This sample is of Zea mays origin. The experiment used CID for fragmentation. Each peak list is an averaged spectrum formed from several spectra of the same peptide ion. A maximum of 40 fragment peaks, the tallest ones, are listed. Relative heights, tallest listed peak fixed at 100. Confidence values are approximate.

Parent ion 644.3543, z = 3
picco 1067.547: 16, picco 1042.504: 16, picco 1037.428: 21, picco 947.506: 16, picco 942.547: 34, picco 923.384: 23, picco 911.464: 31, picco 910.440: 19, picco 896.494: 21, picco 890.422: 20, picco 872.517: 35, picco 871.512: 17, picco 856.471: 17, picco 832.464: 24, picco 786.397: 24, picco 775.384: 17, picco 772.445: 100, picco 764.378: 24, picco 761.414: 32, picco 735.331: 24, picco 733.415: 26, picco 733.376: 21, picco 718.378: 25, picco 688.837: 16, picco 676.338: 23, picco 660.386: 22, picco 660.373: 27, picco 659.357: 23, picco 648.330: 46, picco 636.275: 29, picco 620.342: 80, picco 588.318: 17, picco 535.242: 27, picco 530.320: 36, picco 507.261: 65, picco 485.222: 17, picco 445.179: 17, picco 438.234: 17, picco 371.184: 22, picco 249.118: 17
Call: IFSAEQVDVAVLEVGLGGK
Probability: 90%
Modified residues: none
Formula: C87H143N21O28
Cleavages seen: 7 of 18
Stretches of unproven order: I1-V7, V14-K19
Matched peaks: 530.320 = y6; 659.357 = y7; 772.445 = y8; 871.512 = y9; 942.547 = y10; 775.384 = b7; 890.422 = b8; 1042.504 = b10-18